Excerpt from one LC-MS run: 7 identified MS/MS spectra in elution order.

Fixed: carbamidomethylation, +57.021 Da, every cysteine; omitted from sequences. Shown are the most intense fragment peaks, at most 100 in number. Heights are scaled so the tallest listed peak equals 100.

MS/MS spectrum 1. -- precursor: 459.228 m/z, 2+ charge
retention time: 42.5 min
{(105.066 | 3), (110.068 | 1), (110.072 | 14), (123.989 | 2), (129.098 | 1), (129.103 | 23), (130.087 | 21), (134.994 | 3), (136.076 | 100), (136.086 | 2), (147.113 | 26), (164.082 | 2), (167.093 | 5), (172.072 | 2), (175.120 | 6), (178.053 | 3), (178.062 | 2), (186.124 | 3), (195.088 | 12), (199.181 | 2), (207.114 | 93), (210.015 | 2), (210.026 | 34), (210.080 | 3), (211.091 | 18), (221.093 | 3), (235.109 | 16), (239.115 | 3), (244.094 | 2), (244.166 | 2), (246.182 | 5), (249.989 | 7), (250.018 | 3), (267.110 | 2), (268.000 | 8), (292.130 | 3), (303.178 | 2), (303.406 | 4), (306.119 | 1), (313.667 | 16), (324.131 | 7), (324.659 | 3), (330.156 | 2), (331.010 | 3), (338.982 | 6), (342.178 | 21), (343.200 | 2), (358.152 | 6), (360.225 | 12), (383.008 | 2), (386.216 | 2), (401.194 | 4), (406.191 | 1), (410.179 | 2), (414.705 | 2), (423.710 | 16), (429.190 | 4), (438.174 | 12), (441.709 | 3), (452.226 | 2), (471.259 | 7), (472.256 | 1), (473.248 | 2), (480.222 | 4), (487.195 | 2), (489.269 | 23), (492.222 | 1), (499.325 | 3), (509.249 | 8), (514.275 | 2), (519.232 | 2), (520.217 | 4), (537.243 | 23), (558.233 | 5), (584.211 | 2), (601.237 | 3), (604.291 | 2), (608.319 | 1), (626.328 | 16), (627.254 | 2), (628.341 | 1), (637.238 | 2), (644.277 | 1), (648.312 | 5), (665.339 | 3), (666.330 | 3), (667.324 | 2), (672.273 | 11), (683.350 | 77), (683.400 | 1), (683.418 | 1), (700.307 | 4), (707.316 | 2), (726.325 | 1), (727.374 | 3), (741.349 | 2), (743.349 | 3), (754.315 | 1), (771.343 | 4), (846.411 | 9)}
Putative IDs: {"AYGHENVK": 0.99}
Cleavage: one end was not made by the enzyme | Order not shown by the fragments: none
Interpreted peaks: 136.076 immonium Y, 207.114 a2+, 683.350 y6+, 147.113 y1+, 129.103 y1-H2O+, 489.269 y4+, 342.178 y6++, 130.087 y1-NH3+, 626.328 y5+, 423.710 y7++, 313.667 y5++, 235.109 b2+, 110.072 immonium H, 360.225 y3+, 195.088 GH internal, 438.174 GHEN internal, 672.273 b6+, 846.411 y7+, 471.259 y4-H2O+, 324.131 GHE internal, 358.152 YGH internal, 558.233 b5+, 167.093 GH-CO internal, 246.182 y2+, 480.222 HENV internal, 771.343 b7+, 401.194 a4+, 429.190 b4+, 665.339 y6-H2O+, 743.349 a7+, 239.115 HE-CO internal, 292.130 b3+, 221.093 YG internal, 267.110 HE internal, 244.094 EN internal, 343.200 y3-NH3+, 487.195 YGHE internal, 414.705 y7-H2O++, 306.119 GHE-H2O internal, 608.319 y5-H2O+, 754.315 b7-NH3+, 644.277 a6+

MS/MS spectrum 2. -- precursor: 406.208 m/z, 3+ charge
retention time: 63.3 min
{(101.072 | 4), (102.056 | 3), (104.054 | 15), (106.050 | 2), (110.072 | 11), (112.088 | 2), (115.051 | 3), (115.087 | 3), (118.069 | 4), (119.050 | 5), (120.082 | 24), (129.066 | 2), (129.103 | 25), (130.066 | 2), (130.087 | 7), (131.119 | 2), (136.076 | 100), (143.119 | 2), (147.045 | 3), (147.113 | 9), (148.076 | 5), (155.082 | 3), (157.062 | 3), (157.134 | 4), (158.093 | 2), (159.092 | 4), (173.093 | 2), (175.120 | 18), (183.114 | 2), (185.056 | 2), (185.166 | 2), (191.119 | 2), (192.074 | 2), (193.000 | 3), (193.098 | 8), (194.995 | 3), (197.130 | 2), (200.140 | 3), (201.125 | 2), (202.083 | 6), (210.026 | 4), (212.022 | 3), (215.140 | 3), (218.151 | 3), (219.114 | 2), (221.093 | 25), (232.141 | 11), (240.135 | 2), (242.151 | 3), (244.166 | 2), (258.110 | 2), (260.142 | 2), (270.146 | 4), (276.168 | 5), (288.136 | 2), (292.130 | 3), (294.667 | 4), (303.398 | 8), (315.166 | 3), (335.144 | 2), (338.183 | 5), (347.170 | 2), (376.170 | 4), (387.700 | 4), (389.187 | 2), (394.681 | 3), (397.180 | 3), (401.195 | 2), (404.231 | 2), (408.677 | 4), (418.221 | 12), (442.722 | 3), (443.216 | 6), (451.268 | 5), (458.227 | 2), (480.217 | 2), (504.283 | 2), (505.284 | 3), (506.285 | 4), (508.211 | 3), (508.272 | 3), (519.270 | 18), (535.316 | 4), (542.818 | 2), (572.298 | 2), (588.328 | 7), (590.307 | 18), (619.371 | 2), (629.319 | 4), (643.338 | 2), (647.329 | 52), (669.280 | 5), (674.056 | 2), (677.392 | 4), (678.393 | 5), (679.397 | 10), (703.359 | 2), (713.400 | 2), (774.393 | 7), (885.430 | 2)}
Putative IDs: {"SNLQADHLYR": 0.98}
Cleavage: one end was not made by the enzyme | Order not shown by the fragments: S1-N2
Interpreted peaks: 136.076 immonium Y, 175.120 y1+, 110.072 immonium H, 774.393 y6+, 588.328 y4+, 202.083 b2+, 451.268 y3+, 338.183 y2+, 294.667 y4++, 101.072 immonium Q, 387.700 y6++, 442.722 y7-H2O++, 315.166 b3+, 508.272 y8++, 158.093 y1-NH3+, 112.088 immonium R-NH3, 703.359 y5+, 185.056 b2-NH3+, 885.430 y7-NH3+

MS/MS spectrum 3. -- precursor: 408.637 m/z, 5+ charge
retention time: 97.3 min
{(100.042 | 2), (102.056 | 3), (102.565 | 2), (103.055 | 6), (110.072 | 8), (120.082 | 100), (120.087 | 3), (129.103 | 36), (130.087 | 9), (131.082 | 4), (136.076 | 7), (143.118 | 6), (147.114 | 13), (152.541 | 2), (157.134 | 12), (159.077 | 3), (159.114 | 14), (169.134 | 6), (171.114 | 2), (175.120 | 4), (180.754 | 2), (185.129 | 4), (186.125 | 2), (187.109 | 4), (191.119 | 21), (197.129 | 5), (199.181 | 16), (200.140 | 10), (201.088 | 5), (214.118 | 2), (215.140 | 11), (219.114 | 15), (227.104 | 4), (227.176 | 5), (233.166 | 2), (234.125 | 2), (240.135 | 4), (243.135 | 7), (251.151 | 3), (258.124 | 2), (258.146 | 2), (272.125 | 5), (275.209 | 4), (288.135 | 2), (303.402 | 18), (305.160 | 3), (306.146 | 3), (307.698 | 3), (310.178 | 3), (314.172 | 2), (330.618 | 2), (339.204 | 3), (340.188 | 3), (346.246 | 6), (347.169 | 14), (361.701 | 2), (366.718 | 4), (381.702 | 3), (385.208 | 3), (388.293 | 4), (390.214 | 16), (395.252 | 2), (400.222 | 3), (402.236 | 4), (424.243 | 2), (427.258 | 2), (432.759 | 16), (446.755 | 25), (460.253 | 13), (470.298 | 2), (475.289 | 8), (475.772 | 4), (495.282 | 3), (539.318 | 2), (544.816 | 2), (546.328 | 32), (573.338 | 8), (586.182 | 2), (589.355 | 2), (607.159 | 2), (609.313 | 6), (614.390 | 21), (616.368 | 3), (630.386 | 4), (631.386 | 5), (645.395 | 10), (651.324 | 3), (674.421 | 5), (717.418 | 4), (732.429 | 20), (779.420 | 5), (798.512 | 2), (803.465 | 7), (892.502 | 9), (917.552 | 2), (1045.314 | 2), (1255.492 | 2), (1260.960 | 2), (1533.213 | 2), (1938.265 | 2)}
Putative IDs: {"KGGTQHLGLPVFASVAEAKK isolated at M+1": 0.99}
Order not shown by the fragments: K1-G2, G3-H6
Interpreted peaks: 120.082 immonium F, 129.103 y1-H2O+, 546.328 y5+, 446.755 b9++, 191.119 FA-CO internal, 732.429 y7+, 390.214 b8++, 219.114 FA internal, 159.114 SV-CO internal, 147.114 y1+, 645.395 y6+, 200.140 AK internal, 892.502 b9+, 130.087 y1-NH3+, 110.072 immonium H, 475.289 y4+, 803.465 y8+, 143.118 LG-CO internal, 169.134 PV-CO internal, 609.313 b6+, 346.246 y3+, 197.129 PV internal, 779.420 b8+, 201.088 AE internal, 272.125 AEA internal, 187.109 SV internal, 275.209 y2+, 402.236 y8++, 240.135 ASV-H2O internal, 475.772 y9++, 366.718 y7++, 131.082 GT-CO internal, 159.077 GT internal, 102.056 immonium E, 495.282 b10++, 400.222 AEAK internal, 251.151 HL internal, 306.146 FAS internal, 305.160 b6++, 381.702 b8-NH3++, 171.114 LG internal, 361.701 b7++, 288.135 FAS-H2O internal, 186.125 b2+, 544.816 b11++, 258.146 ASV internal

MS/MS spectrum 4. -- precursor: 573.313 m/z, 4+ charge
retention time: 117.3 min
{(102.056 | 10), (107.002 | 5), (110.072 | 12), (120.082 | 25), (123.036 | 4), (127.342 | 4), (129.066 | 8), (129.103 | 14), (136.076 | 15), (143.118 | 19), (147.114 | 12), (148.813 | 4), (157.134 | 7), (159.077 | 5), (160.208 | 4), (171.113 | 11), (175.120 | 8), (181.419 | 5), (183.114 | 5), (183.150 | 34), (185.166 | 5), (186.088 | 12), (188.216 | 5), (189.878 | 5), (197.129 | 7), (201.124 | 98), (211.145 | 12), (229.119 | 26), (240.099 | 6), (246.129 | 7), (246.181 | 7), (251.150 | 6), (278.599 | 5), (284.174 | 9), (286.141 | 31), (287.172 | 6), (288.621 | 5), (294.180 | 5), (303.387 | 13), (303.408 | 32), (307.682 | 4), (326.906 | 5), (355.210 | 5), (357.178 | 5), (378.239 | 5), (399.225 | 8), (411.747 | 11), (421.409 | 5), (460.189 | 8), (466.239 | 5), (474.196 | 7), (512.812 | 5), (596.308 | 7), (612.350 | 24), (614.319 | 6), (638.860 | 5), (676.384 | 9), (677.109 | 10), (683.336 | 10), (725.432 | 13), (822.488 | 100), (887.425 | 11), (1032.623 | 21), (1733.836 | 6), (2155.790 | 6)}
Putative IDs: {"DLGLASGVANASNSPIPLGSLAHK isolated at M+1": 0.85}
Order not shown by the fragments: D1-L2, A5-G7, V8-S14, P15-I16, G19-L21
Interpreted peaks: 822.488 y8+, 201.124 a2+, 183.150 PI-CO internal, 286.141 b3+, 229.119 b2+, 612.350 y6+, 1032.623 y10+, 143.118 LG-CO internal, 129.103 y1-H2O+, 725.432 y7+, 186.088 AN internal, 147.114 y1+, 211.145 PI internal, 110.072 immonium H, 171.113 LG internal, 411.747 y8++, 284.174 y2+, 399.225 b4+, 596.308 b7-H2O+, 614.319 b7+, 355.210 y3+, 159.077 AS internal

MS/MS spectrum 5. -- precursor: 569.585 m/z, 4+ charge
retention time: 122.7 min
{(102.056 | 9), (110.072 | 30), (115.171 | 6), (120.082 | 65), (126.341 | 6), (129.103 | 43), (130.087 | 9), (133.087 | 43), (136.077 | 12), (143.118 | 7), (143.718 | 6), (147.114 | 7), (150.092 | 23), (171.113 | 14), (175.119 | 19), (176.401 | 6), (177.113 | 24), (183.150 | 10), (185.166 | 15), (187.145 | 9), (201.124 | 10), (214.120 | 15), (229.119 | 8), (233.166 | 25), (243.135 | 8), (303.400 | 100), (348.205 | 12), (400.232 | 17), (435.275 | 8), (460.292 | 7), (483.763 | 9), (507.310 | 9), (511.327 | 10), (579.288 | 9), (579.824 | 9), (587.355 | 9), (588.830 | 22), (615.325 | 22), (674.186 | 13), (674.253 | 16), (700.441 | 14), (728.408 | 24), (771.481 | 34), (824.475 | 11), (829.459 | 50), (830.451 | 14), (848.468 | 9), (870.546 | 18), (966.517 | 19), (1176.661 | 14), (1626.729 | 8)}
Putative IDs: {"FLKPTLAVIDPLHTLSQPQR isolated at M+1": 0.99}
Order not shown by the fragments: F1-T5, I9-D10, P11-L12, S16-Q17, P18-Q19
Interpreted peaks: 120.082 immonium F, 829.459 y7+, 771.481 b7+, 110.072 immonium H, 233.166 a2+, 728.408 y6+, 588.830 y10++, 615.325 y5+, 175.119 y1+, 966.517 y8+, 870.546 b8+, 400.232 y3+, 171.113 AV internal, 700.441 b6+, 1176.661 y10+, 348.205 PLH internal, 201.124 LS internal, 483.763 y8++, 579.824 y10-H2O++, 587.355 b5+, 229.119 ID internal, 143.118 AV-CO internal

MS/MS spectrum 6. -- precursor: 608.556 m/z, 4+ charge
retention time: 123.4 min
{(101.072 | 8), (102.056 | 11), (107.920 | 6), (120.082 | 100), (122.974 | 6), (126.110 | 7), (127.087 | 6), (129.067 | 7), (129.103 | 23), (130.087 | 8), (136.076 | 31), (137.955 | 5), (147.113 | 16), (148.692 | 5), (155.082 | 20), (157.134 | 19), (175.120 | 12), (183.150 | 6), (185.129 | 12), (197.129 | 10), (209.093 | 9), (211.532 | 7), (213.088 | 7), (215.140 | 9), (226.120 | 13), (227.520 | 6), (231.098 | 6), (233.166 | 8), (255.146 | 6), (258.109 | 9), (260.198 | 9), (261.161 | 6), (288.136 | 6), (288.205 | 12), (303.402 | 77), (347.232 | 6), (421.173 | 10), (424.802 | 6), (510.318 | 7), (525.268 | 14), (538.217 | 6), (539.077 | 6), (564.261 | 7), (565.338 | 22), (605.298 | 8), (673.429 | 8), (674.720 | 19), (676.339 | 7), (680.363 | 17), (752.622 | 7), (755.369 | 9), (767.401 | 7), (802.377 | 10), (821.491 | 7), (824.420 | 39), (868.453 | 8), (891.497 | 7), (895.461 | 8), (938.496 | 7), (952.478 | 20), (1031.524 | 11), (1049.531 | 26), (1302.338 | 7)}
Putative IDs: {"LAQEYAGSFALTEPGAGSDAFSLK isolated at M+1": 0.99}
Order not shown by the fragments: L1-A2, Q3-Y5, G7-E13, A20-F21
Interpreted peaks: 120.082 immonium F, 824.420 y8+, 136.076 immonium Y, 1049.531 y11+, 129.103 y1-H2O+, 565.338 y5+, 155.082 PG internal, 952.478 y10+, 157.134 a2+, 680.363 y6+, 147.113 y1+, 525.268 y11++, 226.120 PGA internal, 185.129 b2+, 102.056 immonium E, 1031.524 y11-H2O+, 421.173 QEY internal, 197.129 LT-H2O internal, 802.377 b8-H2O+, 258.109 QE internal, 215.140 LT internal, 260.198 y2+, 101.072 immonium Q, 130.087 y1-NH3+, 895.461 y9+, 605.298 b5+, 213.088 TE-H2O internal, 129.067 AG internal, 767.401 y7+, 676.339 b6+, 231.098 TE internal, 347.232 y3+, 127.087 PG-CO internal

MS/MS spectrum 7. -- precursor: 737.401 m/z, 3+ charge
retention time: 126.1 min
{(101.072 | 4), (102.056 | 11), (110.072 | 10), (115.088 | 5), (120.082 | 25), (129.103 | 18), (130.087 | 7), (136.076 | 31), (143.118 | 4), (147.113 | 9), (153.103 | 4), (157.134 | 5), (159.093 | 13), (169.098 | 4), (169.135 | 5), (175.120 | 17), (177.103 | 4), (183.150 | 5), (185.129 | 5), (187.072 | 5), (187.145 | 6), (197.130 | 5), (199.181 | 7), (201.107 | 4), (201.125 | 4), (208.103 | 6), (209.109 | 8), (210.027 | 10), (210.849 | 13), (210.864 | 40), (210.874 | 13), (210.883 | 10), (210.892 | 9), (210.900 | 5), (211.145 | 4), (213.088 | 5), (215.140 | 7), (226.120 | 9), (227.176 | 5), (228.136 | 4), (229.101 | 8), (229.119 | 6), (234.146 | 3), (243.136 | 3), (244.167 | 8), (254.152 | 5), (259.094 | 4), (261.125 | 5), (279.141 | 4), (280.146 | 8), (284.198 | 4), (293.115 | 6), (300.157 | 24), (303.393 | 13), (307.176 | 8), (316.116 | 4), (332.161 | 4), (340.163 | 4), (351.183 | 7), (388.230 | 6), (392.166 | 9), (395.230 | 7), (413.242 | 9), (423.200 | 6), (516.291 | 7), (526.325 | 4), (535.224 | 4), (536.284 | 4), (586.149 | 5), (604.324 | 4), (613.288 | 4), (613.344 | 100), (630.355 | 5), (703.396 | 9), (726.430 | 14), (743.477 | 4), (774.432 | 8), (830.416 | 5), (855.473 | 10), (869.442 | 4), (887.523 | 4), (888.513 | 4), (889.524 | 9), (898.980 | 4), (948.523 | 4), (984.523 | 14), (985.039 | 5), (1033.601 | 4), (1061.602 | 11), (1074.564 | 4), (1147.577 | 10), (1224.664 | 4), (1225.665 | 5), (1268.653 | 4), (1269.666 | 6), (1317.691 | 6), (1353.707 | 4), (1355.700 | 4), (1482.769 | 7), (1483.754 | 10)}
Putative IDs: {"ADIILLDHGLYEELPQNVR isolated at M+2": 0.99}
Order not shown by the fragments: A1-D2, L6-H8, N17-V18
Interpreted peaks: 613.344 y5+, 136.076 immonium Y, 300.157 b3+, 175.120 y1+, 726.430 y6+, 984.523 y8+, 1061.602 b10+, 102.056 immonium E, 110.072 immonium H, 1147.577 y9+, 855.473 y7+, 413.242 b4+, 307.176 y5++, 516.291 y4+, 395.230 b4-H2O+, 1317.691 y11+, 388.230 y3+, 423.200 LDHG internal, 1225.665 b11+ isotope, 187.072 b2+, 340.163 PQN internal, 1224.664 b11+, 948.523 b9+, 101.072 immonium Q, 526.325 b5+, 1353.707 b12+

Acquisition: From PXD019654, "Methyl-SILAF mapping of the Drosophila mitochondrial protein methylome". Sampled organism(s): Drosophila melanogaster. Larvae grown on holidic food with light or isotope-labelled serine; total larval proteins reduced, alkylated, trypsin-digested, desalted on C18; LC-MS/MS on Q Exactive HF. The proteins underwent trypsin digestion. The method of fragmentation was HCD.